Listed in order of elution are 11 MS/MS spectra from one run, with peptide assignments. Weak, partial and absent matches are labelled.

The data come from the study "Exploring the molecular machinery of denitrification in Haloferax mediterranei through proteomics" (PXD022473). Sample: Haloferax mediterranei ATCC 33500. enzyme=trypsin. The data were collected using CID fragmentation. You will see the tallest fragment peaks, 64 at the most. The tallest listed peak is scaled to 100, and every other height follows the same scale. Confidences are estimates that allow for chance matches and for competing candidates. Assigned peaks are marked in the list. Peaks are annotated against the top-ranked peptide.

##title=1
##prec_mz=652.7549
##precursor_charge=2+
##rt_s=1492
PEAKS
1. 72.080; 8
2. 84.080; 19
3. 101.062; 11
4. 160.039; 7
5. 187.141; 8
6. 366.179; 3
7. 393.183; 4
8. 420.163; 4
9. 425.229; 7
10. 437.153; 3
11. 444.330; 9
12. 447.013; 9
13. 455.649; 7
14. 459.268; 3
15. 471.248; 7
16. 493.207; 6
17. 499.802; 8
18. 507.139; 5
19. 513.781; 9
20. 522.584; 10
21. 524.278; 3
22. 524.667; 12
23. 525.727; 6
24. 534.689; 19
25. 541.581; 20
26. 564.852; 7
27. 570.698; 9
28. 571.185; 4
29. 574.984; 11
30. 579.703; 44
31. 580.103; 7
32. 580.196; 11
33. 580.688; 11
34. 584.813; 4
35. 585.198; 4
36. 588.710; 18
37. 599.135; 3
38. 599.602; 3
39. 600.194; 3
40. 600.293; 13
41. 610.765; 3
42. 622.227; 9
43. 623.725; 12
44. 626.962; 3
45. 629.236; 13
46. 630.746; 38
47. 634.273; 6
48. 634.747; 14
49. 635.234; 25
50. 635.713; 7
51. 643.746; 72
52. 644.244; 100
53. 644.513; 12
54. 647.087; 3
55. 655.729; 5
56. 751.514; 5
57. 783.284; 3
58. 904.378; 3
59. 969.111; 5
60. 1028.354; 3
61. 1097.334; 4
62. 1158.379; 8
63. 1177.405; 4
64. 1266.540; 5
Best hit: no confident match

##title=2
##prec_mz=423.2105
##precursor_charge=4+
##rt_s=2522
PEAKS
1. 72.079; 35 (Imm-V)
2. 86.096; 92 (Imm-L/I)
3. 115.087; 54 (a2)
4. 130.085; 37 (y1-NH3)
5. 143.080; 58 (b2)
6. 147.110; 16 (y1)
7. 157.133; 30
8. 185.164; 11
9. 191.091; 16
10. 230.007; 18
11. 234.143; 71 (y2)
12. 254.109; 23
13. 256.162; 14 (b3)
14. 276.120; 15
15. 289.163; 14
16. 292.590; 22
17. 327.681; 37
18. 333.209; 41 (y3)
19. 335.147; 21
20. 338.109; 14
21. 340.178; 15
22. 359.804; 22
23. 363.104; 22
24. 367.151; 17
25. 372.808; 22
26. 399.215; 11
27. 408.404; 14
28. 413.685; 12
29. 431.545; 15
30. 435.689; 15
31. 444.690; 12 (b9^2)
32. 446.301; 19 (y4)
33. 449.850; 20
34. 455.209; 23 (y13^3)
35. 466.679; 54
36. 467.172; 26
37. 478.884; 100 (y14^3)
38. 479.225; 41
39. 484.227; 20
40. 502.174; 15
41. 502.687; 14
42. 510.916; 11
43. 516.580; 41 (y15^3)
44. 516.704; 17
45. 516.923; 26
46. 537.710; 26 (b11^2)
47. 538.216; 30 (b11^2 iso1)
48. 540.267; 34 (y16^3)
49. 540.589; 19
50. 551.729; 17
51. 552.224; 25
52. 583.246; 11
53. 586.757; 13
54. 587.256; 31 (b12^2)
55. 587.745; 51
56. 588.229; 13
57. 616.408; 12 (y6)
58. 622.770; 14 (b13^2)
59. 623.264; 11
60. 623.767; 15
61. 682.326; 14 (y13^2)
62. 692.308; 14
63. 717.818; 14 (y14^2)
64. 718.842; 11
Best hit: AAIAAHEEGADVAIVSK, carrying a potassium ion in place of a proton (+37.956 Da) at an undetermined site
Match confidence: 0.90

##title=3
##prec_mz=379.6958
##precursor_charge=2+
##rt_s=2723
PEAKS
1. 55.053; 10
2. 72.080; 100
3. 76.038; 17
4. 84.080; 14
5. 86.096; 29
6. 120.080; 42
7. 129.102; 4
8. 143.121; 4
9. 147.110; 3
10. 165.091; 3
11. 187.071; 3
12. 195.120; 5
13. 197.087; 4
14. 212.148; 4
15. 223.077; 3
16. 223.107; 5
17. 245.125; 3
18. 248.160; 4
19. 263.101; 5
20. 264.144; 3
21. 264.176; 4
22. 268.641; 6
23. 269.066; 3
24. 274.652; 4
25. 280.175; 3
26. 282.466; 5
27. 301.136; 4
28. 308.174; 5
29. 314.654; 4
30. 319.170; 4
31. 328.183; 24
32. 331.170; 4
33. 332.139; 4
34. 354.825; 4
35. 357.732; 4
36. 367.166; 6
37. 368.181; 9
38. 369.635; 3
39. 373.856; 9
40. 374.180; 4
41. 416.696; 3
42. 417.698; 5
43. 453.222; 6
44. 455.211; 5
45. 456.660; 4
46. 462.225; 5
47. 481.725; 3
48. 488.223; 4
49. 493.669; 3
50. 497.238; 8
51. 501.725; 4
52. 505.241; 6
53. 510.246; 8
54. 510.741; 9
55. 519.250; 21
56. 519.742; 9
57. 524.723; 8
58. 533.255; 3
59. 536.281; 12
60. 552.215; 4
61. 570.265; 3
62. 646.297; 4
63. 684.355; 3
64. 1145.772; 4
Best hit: unknown

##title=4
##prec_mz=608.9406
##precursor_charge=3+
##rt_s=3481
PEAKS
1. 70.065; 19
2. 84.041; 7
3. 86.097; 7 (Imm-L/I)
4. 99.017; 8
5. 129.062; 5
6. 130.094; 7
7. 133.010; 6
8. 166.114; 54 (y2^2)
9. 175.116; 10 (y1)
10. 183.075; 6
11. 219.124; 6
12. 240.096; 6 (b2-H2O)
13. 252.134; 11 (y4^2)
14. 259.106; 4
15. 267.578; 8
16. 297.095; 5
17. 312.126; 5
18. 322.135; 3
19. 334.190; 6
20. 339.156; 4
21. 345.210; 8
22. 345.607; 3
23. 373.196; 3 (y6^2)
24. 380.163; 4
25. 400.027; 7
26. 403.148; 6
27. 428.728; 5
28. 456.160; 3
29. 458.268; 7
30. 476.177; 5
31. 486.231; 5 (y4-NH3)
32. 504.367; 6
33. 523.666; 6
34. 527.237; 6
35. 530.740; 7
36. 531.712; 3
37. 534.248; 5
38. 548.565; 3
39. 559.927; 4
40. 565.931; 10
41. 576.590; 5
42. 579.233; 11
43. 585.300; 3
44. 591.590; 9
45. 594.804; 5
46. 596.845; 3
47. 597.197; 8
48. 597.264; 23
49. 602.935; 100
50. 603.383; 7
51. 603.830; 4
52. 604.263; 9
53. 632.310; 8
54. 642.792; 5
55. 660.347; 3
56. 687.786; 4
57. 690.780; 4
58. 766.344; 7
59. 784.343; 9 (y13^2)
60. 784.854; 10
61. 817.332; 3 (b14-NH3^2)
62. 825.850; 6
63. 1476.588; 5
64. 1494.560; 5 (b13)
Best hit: EQVENELAELEGDRR with a calcium ion in place of two protons (+37.947 Da); the site is not settled
Match confidence: 0.40

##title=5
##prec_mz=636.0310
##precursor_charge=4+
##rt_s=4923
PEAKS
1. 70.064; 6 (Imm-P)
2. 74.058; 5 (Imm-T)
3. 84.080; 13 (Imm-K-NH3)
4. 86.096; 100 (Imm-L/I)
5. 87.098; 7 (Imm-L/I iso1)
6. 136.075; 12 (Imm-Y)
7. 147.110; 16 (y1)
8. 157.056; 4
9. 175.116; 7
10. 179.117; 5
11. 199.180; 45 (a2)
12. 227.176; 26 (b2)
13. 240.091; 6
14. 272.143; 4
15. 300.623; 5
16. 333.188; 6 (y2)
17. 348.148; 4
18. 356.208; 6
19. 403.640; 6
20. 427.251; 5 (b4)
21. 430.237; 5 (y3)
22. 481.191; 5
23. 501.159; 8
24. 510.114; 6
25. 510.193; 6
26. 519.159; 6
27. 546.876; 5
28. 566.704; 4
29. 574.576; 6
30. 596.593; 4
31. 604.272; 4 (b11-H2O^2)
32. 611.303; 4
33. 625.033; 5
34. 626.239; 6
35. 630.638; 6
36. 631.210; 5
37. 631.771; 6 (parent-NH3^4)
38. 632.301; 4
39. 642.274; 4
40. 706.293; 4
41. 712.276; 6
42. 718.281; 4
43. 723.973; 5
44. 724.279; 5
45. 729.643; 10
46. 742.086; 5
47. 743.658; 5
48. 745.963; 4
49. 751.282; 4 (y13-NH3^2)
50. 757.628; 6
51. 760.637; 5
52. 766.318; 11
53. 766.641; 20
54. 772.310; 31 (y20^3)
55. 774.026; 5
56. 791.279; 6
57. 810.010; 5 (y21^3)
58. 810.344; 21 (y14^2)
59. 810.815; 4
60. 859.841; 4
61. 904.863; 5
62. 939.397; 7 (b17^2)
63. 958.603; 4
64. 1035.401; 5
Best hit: LLEAGDHWTSDIEDGEAYAPWK with a calcium ion in place of two protons (+37.947 Da); the site is not settled
Match confidence: 0.30

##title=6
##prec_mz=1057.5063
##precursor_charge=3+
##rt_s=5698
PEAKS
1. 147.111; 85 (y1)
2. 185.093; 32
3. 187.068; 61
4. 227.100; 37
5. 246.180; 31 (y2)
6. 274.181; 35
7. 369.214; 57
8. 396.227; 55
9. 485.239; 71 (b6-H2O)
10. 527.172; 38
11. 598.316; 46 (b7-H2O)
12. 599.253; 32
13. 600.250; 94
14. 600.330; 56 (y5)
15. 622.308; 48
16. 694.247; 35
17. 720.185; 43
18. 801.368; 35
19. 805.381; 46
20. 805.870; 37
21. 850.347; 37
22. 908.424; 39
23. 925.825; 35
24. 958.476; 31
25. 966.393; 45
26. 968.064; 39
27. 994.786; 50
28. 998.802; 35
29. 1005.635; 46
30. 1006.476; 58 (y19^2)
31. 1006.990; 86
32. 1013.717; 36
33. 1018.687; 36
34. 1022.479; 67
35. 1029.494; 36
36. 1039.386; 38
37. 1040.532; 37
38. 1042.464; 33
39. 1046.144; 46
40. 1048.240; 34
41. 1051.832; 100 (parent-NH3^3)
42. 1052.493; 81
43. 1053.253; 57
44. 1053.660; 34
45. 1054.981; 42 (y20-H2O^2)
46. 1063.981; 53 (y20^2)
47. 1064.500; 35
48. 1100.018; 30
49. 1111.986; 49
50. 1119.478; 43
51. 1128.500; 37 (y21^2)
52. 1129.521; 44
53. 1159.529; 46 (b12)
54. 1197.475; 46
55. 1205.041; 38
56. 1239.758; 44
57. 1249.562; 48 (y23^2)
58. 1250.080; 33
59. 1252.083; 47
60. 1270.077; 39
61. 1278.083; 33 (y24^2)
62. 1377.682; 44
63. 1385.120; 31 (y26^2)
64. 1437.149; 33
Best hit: GGSVTTLGLEEDGIAAVYGNELGSEIPQEVK and a calcium ion in place of two protons (+37.947 Da), position not fixed by the fragments
Match confidence: 0.40

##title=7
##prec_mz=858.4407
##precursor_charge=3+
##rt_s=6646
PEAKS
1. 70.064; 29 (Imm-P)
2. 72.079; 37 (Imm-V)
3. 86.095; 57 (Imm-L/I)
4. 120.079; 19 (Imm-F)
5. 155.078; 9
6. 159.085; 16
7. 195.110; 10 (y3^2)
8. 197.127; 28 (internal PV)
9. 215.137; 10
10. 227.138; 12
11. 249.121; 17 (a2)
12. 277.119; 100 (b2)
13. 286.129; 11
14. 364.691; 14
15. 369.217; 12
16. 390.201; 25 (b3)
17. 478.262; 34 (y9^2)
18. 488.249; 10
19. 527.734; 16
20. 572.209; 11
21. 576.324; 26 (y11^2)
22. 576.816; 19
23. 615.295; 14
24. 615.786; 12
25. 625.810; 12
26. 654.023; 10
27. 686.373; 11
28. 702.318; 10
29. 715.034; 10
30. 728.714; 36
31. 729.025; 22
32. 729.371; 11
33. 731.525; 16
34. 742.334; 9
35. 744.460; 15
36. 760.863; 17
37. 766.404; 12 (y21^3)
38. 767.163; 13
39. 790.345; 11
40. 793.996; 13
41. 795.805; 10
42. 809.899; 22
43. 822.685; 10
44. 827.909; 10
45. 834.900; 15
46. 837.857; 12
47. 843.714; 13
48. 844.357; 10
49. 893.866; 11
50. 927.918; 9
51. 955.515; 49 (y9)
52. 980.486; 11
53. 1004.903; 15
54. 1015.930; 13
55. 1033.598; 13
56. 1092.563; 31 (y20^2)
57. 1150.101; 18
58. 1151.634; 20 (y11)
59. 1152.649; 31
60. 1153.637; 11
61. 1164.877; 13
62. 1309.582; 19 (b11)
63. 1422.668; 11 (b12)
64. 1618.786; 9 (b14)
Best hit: FEIPQEDTVLDIPVPGELAVVDR with a sodium ion in place of a proton (+21.982 Da); the site is not settled
Match confidence: 0.40

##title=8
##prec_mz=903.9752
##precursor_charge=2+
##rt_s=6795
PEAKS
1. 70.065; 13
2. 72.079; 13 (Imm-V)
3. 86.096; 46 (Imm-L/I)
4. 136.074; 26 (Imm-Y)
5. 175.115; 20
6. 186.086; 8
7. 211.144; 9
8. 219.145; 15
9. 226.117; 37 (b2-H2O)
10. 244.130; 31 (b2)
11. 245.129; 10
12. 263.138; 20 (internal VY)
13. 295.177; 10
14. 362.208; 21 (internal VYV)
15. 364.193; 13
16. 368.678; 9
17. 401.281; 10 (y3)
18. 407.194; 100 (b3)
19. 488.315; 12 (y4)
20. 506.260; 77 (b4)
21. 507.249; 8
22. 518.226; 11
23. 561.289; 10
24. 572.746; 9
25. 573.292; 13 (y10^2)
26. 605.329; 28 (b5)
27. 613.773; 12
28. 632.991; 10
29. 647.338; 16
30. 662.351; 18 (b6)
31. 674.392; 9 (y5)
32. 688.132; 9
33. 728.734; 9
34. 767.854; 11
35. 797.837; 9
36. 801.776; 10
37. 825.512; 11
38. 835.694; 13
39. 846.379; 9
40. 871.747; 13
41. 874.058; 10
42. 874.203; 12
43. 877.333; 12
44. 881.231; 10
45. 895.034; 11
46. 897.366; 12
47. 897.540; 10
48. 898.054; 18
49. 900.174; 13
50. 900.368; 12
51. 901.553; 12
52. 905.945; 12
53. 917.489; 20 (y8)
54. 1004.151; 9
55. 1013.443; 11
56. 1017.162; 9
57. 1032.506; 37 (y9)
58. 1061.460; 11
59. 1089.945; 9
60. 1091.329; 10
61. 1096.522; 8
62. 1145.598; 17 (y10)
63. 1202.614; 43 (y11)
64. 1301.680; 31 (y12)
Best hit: (+43.01)-TVYVVGLDGADWSLLR
Match confidence: 0.90

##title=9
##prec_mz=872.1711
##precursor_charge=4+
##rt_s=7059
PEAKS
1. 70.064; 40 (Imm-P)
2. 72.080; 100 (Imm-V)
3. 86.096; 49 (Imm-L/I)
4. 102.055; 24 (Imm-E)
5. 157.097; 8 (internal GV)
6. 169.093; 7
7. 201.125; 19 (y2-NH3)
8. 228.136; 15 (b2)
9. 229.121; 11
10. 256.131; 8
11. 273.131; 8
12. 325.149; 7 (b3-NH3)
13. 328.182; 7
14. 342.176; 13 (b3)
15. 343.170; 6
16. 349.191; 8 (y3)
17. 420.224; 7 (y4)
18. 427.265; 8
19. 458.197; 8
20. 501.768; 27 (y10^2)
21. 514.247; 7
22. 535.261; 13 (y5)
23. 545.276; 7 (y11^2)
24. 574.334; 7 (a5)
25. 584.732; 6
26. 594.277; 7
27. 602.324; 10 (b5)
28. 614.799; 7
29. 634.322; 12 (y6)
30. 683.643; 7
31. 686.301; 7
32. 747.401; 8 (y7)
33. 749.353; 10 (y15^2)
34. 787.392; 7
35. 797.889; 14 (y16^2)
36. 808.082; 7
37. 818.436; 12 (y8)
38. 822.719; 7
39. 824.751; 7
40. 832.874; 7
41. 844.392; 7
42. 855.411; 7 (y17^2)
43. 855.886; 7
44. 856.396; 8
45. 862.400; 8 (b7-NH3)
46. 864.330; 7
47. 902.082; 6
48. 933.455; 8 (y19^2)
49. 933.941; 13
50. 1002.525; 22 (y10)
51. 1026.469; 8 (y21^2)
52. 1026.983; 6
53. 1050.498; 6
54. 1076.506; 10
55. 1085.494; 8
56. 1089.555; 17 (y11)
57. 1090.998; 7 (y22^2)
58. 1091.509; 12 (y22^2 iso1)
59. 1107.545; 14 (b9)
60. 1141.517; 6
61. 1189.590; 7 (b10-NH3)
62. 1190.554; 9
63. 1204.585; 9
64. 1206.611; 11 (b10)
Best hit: LNNLFYNVEVVEDAGVDPASIDSPSALVDAMAK plus a sodium ion in place of a proton (+21.982 Da), site not determined
Match confidence: 0.90

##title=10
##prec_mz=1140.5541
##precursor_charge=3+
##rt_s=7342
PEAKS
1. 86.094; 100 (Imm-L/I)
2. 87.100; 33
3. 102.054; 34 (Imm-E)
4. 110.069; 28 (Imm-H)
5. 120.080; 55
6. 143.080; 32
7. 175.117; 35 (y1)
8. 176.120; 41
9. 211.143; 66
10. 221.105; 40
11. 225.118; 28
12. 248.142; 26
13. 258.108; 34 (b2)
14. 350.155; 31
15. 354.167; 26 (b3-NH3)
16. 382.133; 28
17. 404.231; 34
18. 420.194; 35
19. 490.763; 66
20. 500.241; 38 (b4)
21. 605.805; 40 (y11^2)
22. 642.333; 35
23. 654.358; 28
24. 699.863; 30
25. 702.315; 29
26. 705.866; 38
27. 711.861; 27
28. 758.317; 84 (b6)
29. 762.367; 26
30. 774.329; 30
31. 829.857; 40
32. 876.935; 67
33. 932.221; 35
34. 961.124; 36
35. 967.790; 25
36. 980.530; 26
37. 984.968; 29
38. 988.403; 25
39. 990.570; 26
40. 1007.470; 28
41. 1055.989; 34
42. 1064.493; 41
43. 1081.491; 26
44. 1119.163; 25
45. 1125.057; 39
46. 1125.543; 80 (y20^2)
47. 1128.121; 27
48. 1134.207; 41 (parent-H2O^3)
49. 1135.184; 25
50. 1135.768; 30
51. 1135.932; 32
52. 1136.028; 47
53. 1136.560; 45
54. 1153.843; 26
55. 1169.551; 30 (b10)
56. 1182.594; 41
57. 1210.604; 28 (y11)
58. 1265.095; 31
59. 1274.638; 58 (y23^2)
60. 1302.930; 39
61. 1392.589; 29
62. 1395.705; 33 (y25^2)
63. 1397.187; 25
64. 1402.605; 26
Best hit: QEIEEELGQIPSWIENLAEPASDHSWGVVR via the M+1 peak
Match confidence: 0.80

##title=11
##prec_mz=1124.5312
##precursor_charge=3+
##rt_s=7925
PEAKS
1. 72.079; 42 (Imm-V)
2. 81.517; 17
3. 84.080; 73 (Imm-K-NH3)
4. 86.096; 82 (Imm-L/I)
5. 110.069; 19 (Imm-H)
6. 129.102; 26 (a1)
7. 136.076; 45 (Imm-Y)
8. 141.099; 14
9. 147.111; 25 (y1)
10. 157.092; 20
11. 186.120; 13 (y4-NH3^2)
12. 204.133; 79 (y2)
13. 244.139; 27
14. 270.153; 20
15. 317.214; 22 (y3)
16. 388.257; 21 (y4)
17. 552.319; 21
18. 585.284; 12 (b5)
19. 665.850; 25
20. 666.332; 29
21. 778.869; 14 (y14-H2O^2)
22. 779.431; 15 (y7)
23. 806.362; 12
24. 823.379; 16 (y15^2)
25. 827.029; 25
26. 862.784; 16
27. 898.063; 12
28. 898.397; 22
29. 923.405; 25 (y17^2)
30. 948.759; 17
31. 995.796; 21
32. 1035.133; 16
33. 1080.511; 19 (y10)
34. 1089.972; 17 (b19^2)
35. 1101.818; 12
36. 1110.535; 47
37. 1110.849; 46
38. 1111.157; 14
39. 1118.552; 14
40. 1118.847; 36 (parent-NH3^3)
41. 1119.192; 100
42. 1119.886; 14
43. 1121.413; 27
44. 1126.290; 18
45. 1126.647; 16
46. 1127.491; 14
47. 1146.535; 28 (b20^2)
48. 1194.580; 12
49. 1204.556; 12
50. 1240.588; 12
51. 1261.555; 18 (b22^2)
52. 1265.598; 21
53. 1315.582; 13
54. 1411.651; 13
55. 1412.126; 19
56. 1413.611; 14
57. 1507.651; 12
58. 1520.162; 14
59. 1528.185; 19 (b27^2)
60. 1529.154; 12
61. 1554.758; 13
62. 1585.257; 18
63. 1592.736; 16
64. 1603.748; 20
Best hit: (+43.01)-ILEEGEEARDELVAEAEDHIDDAVEYAIGK
Match confidence: 0.30